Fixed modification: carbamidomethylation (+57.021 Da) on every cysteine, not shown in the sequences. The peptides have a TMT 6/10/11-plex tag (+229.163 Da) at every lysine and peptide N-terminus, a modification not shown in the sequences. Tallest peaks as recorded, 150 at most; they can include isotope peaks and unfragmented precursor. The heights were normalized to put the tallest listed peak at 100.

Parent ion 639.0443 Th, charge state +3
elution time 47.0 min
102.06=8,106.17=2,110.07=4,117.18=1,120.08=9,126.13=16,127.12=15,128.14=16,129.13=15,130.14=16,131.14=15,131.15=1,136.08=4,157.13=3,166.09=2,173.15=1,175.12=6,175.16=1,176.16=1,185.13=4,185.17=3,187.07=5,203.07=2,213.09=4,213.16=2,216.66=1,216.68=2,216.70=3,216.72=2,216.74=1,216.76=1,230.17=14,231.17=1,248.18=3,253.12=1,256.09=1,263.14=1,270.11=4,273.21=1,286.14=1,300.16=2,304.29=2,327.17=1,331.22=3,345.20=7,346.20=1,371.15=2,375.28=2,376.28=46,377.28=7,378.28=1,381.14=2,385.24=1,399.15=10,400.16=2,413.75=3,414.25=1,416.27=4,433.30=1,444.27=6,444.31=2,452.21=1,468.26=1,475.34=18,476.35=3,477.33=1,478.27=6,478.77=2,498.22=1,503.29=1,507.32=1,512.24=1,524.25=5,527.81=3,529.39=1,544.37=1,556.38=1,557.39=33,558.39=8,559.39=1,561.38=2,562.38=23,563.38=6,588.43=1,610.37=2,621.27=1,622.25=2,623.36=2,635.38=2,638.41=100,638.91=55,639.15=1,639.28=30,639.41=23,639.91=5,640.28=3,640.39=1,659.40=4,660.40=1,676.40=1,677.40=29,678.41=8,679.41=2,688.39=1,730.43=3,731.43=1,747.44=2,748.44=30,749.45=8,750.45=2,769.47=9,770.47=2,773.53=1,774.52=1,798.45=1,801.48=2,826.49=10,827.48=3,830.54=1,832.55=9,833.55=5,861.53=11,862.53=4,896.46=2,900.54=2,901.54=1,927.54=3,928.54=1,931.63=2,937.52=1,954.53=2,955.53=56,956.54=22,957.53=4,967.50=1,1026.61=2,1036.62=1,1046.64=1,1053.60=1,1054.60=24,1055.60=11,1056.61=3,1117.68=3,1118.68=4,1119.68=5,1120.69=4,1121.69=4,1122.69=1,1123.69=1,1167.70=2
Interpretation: TILPDGEVIADSVK [confident]
Precursor mass error: +1.6 ppm
Matched intensity: 59%
Bond coverage: 11 of 13
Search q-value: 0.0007
Measured neutral mass: 1914.111 Da
Residues the ladder does not order: P4-D5
Identified fragments:
| m/z | ion |
|---|---|
| 955.53 | b7 |
| 376.28 | y1 |
| 557.39 | b3 |
| 748.44 | y5 |
| 677.40 | y4 |
| 1054.60 | b8 |
| 562.38 | y3 |
| 956.54 | b7 M+1 |
| 475.34 | y2 |
| 128.14 | reporter ion |
| 126.13 | reporter ion |
| 130.14 | reporter ion |
| 127.12 | reporter ion |
| 131.14 | reporter ion |
| 129.13 | reporter ion |
| 230.17 | intact tag |
| 1055.60 | b8 M+1 |
| 861.53 | y6 |
| 399.15 | internal PDGE |
| 826.49 | b6 |
| 769.47 | b5 |
| 749.45 | y5 M+1 |
| 102.06 | imm(E) |
| 678.41 | y4 M+1 |
| 558.39 | b3 M+1 |
| 377.28 | y1 M+1 |
| 563.38 | y3 M+1 |
| 187.07 | internal GE |
| 957.53 | b7 M+2 |
| 213.09 | internal PD |
| 270.11 | internal PDG |
| 659.40 | y4-H2O |
| 185.13 | internal IA |
| 862.53 | y6 M+1 |
| 730.43 | y5-H2O |
| 827.48 | b6 M+1 |
| 927.54 | a7 |
| 157.13 | internal IA-CO |
| 1056.61 | b8 M+2 |
| 476.35 | y2 M+1 |
| 185.17 | internal VI-CO |
| 331.22 | b1 |
| 300.16 | internal IAD |
| 770.47 | b5 M+1 |
| 213.16 | internal VI |
| 203.07 | internal DS |
| 400.16 | internal PDGE M+1 |
| 750.45 | y5 M+2 |
| 679.41 | y4 M+2 |
| 231.17 | intact tag M+1 |
| 660.40 | y4-H2O M+1 |
| 928.54 | a7 M+1 |
| 937.52 | b7-H2O |
| 286.14 | internal GEV |
| 378.28 | y1 M+2 |
| 529.39 | a3 |
| 131.15 | reporter ion |
| 731.43 | y5-H2O M+1 |
| 559.39 | b3 M+2 |
| 498.22 | internal PDGEV |
| 544.37 | y3-H2O |

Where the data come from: The origin of the sample is Rattus norvegicus. Proteins were proteolysed with trypsin. For these measurements the instrument was Q Exactive HF and fragmentation was done by HCD.